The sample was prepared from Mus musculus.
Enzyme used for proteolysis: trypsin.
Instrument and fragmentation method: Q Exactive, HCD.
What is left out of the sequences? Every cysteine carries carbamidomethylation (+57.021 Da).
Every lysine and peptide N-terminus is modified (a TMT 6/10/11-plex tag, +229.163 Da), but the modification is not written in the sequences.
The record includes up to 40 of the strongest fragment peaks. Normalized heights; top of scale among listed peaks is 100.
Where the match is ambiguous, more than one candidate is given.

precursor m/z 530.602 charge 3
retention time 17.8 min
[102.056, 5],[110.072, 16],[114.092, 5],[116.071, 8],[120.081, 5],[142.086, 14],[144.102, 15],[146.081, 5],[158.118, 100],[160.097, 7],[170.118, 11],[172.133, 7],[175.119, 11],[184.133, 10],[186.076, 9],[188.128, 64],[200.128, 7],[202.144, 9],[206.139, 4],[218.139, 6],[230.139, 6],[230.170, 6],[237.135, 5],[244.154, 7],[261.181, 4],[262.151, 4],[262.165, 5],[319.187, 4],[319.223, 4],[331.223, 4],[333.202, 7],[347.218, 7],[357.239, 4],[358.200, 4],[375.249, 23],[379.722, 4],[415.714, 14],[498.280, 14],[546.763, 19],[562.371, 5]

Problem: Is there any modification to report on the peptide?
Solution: No.

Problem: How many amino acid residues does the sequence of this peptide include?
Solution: The peptide has 11 residues.

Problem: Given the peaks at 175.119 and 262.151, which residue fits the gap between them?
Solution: The peaks are 87.032 apart, matching serine (S) with residue mass 87.032.

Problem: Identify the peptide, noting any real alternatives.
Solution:
  ERAEDFDHVSR, probability 0.99

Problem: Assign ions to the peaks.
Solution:
102.06: imm. E
110.07: imm. H
120.08: imm. F
175.12: y1+
230.17: tag ion
262.15: y2+
358.20: b4++
415.71: b5++
498.28: y4+
546.76: b7++

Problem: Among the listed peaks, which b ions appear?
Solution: b4, b5 and b7.

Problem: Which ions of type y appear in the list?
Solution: y1, y2 and y4.

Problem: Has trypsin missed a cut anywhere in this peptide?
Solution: 1 missed: after R2.

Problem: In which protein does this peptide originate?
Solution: OTU domain-containing protein 4 (Otud4, B2RRE7), residues 424 to 434.